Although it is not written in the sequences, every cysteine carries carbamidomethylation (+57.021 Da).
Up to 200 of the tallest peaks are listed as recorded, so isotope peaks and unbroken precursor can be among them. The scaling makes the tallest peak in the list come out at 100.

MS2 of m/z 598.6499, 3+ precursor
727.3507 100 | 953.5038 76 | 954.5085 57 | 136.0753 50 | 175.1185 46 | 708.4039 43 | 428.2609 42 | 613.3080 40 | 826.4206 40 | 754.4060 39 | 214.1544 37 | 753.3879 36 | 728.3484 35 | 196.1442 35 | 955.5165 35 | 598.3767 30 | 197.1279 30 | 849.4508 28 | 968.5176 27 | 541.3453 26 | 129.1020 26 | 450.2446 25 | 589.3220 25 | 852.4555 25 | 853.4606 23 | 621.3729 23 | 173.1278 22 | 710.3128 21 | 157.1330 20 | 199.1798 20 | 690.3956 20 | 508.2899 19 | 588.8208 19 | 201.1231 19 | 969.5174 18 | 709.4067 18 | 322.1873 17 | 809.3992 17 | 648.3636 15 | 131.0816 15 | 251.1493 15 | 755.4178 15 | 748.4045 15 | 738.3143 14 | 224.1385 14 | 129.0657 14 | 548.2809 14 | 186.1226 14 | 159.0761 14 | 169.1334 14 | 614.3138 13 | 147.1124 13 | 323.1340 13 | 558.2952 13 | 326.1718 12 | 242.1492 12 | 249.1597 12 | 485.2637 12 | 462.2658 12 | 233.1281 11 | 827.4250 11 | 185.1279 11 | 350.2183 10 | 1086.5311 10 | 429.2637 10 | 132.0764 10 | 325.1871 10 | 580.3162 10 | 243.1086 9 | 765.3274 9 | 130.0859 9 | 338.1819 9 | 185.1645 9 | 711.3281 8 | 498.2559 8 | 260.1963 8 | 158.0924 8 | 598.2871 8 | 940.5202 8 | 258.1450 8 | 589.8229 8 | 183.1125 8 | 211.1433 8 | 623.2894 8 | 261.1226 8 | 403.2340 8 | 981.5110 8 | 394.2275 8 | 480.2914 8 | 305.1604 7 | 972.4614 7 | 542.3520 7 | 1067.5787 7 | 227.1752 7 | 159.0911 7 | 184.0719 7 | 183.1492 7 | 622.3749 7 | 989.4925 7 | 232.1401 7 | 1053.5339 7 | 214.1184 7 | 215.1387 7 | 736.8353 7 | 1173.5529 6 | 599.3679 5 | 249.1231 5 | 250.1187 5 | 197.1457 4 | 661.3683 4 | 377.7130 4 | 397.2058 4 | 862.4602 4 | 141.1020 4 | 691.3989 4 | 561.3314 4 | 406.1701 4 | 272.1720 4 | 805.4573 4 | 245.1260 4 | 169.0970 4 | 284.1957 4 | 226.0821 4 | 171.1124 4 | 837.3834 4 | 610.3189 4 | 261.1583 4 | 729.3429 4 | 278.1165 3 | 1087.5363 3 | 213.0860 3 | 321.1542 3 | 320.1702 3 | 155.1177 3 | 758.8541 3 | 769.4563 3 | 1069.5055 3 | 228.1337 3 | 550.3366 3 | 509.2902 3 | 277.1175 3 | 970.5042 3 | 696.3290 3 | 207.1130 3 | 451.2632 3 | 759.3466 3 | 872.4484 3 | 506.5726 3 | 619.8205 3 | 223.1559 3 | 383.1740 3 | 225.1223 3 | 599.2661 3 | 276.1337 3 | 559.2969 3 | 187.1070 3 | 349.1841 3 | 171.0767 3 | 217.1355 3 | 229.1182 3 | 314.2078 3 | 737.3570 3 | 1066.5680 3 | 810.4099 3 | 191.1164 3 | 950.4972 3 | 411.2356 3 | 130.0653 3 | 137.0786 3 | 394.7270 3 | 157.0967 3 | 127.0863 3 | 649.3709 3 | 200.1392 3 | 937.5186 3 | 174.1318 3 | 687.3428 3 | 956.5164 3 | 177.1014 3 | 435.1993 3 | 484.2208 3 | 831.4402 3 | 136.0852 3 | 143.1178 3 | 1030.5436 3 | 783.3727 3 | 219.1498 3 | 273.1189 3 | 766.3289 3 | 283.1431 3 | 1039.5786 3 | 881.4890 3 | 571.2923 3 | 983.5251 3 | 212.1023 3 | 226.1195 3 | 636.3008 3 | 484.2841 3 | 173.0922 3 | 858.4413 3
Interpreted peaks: 131.0816 = a2; 136.0753 = Imm-Y; 137.0786 = Imm-Y isotope; 158.0924 = y1-NH3; 159.0761 = b2; 175.1185 = y1; 258.1450 = b3; 284.1957 = int. AVL; 305.1604 = y2-NH3; 320.1702 = int. HLS-H2O; 322.1873 = y2; 338.1819 = int. HLS; 350.2183 = int. VLH; 394.2275 = b8-H2O++; 394.7270 = b8-H2O++ isotope; 403.2340 = b8++; 406.1701 = int. NYQ; 450.2446 = y3; 451.2632 = int. LHLS; 480.2914 = a5; 508.2899 = b5; 509.2902 = b5 isotope; 613.3080 = y4; 614.3138 = y4 isotope; 621.3729 = b6; 622.3749 = b6 isotope; 690.3956 = b7-H2O; 691.3989 = b7-H2O isotope; 708.4039 = b7; 709.4067 = b7 isotope; 727.3507 = y5; 728.3484 = y5 isotope; 805.4573 = b8; 809.3992 = y6-NH3; 810.4099 = y6-NH3 isotope; 826.4206 = y6; 827.4250 = y6 isotope; 940.5202 = a9; 950.4972 = b9-H2O; 968.5176 = b9; 969.5174 = b9 isotope; 972.4614 = y7-NH3; 989.4925 = y7; 1067.5787 = b10; 1069.5055 = y8-NH3; 1086.5311 = y8; 1087.5363 = y8 isotope; 1173.5529 = y9
Matches:
* SAVLHLSPYVNYQFR - secure
Mods: none
Matched intensity: 34%
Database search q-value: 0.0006
Taxon: Mus musculus
Observed mass: 1792.928 Da
Cleavage: one end was not made by the enzyme

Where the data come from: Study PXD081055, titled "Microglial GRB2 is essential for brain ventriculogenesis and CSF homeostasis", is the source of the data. The sample was prepared from Mus musculus. Conditions of this sample: material: whole brain; genotype: wild type (Grb2 fl/fl control). Cleaved with trypsin. The peptide ions were fragmented by HCD; the mass spectrometer was Q Exactive Plus.